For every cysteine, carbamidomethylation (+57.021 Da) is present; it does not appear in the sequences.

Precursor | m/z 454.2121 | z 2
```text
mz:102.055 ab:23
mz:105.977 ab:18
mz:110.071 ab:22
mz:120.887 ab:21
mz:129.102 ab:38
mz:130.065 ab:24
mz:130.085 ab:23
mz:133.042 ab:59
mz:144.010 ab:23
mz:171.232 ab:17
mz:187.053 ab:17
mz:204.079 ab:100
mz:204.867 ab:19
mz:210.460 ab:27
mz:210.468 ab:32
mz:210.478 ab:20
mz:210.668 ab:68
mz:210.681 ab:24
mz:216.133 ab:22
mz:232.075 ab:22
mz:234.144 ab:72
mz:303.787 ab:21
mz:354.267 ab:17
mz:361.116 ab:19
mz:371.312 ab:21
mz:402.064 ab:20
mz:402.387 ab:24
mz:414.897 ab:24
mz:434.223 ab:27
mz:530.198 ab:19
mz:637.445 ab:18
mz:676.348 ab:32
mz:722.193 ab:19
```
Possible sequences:
1. CAELAESK [90%]
Explained intensity: 46%
Protein: Uncharacterized protein LOC116306860 (LOC116306860, A0A6P8J081)
Precursor neutral mass: 906.410 Da
Order not shown by the fragments: C1-A2, A5-E6, S7-K8
Fragment annotation:
ion	m/z
immonium E	102.055
y1-H2O	129.102
y1-NH3	130.085
a1	133.042
a2	204.079
y2-H2O	216.133
b2	232.075
y2	234.144
b3	361.116
y4	434.223
y6	676.348

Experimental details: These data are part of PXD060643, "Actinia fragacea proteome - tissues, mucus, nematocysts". The sample was prepared from Actinia fragacea. Proteins were subjected to digestion with trypsin. Instrument: Q Exactive HF (fragmentation by HCD).